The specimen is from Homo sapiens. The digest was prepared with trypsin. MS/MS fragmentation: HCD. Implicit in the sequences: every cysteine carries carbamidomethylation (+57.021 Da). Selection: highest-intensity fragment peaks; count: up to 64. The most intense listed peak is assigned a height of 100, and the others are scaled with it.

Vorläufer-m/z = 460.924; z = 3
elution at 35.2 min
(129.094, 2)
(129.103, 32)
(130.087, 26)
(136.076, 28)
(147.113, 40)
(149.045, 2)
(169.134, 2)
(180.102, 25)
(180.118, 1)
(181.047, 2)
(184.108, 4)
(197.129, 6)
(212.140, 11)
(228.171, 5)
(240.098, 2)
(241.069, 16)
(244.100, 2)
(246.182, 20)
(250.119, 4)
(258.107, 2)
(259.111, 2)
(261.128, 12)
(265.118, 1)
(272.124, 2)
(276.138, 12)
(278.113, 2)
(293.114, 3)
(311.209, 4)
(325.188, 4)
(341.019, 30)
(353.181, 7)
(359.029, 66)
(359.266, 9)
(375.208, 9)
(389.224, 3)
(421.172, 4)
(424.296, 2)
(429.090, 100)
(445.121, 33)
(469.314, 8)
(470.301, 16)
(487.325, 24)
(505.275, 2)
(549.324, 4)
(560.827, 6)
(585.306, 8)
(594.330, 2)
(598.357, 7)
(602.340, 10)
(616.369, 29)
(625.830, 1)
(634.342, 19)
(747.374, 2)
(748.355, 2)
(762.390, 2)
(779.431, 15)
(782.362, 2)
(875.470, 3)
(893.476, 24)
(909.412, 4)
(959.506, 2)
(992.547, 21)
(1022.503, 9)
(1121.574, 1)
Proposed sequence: IM[Oxidation]KVNYEQIVK - confident, 99%
Formula: C62H105N15O18S
Calculated monoisotopic mass: 1379.7483 Da
Intensity explained: 56%
Backbone bonds with an ion: 10 of 10
Organism: Homo sapiens
Measured neutral mass: 1379.750 Da
Peak identities: 129.103 -> y1-H2O, 130.087 -> y1-NH3, 136.076 -> imm Y, 147.113 -> y1, 197.129 -> b2-CH4SO, 228.171 -> y2-H2O, 240.098 -> internal EQ-H2O, 246.182 -> y2, 250.119 -> internal NY-CO, 258.107 -> internal EQ, 261.128 -> b2, 265.118 -> internal YE-CO, 276.138 -> internal M[Oxidation]K, 278.113 -> internal NY, 293.114 -> internal YE, 359.266 -> y3, 375.208 -> internal M[Oxidation]KV, 389.224 -> b3, 421.172 -> internal YEQ, 424.296 -> b4-CH4SO, 469.314 -> y4-H2O, 470.301 -> y4-NH3, 487.325 -> y4, 505.275 -> internal KVNY, 560.827 -> y9²⁺, 585.306 -> b5-NH3, 598.357 -> y5-H2O, 602.340 -> b5, 616.369 -> y5, 625.830 -> y10-NH3²⁺, 634.342 -> y10²⁺, 779.431 -> y6, 875.470 -> y7-H2O, 893.476 -> y7, 992.547 -> y8, 1022.503 -> b8